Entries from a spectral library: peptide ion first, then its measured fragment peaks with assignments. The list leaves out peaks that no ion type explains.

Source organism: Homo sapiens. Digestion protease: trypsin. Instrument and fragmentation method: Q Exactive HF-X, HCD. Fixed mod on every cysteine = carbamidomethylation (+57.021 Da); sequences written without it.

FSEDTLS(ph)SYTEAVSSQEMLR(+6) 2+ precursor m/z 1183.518
217.083	78	internal SE
294.224	77	y2
346.139	76	b3-H2O
425.266	122	y3
479.181	89	b4
554.314	125	y4
580.227	72	b5
675.302	68	b6-H2O
682.366	100	y5
769.400	226	y6
849.367	87	b8-H3PO4
856.431	999	y7
955.501	396	y8
1012.429	70	b9-H3PO4
1026.540	490	y9
1134.518	72	precursor-H3PO4²⁺
1155.579	360	y10
1256.627	628	y11
1412.617	85	b13-H3PO4
1419.684	350	y12
1506.734	202	y13
1575.754	330	y14-H3PO4
1673.721	112	y14
1688.839	264	y15-H3PO4
1789.883	71	y16-H3PO4
Reliability: probable

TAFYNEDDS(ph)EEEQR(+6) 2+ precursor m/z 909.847
244.094	129	internal NE
278.113	171	internal YN
283.145	486	internal FY-CO
302.152	80	b3-H2O
309.198	355	y2
311.139	182	internal FY
320.161	679	b3
407.156	49	internal YNE
425.183	116	internal FYN
438.242	243	y3
455.230	83	a4
483.226	52	b4
567.287	237	y4
580.243	98	b5-NH3
696.326	138	y5
726.307	57	b6
750.270	51	y11²⁺
765.351	285	y6-H3PO4
863.330	183	y6
880.376	659	y7-H3PO4
978.355	150	y7
995.403	745	y8-H3PO4
1093.378	298	y8
1124.446	493	y9-H3PO4
1204.416	231	y9-H2O
1238.490	999	y10-H3PO4
1319.430	118	y10-NH3
1336.468	390	y10
1401.554	563	y11-H3PO4
1412.518	63	b12-H3PO4
1499.527	213	y11
1548.620	168	y12-H3PO4
Reliability: secure

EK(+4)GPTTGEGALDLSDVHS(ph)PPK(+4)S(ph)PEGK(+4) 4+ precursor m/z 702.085
201.124	327	internal LS
208.160	403	y2
229.119	347	internal LD
244.095	228	internal GEG
244.161	510	b2-H2O
357.176	192	internal GPTT
416.246	134	b4
434.256	724	y4
457.731	136	b10-H2O²⁺
499.280	154	b5-H2O
503.278	389	y5-H3PO4
567.280	167	y10-H3PO4²⁺
616.271	220	y10²⁺
616.826	201	y11-H3PO4²⁺
665.814	144	y11²⁺
674.338	217	y12-H3PO4²⁺
717.847	764	y13-H3PO4²⁺
766.836	528	y13²⁺
774.400	722	y14-H3PO4²⁺
804.411	226	b8
823.385	428	y14²⁺
829.506	554	y8-H3PO4
831.906	999	y15-H3PO4²⁺
843.423	271	b9-H2O
861.427	337	b9
880.892	452	y15²⁺
888.455	356	y16-H3PO4²⁺
909.473	204	y8-H2O
914.453	539	b10-H2O
927.483	727	y8
932.466	950	b10
937.431	163	y16²⁺
952.491	205	y18-H3PO4²⁺
996.514	213	y9-H3PO4
1045.539	177	b11
1142.569	167	b12-H2O
1160.570	558	b12
Reliability: secure

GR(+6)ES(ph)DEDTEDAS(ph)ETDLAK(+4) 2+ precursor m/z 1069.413
220.151	35	b2
222.176	138	y2
335.258	133	y3
418.215	52	b4-H3PO4
450.288	42	y4
533.241	86	b5-H3PO4
551.337	64	y5
631.219	73	b5
749.403	33	y7-H3PO4
760.268	38	b6
777.312	96	b7-H3PO4
820.435	157	y8-H3PO4
847.372	39	y7
853.299	55	b15-H3PO4²⁺
875.290	83	b7
935.451	46	y9-H3PO4
1007.407	65	b9-H3PO4
1020.425	999	precursor-H3PO4²⁺
1105.386	52	b9
1122.428	113	b10-H3PO4
1165.550	72	y11-H3PO4
1193.465	33	b11-H3PO4
1220.395	88	b10
1263.520	47	y11
1291.453	48	b11
1409.606	45	y13-H3PO4
1489.529	35	b13-H3PO4
1705.586	49	b15-H3PO4
Reliability: secure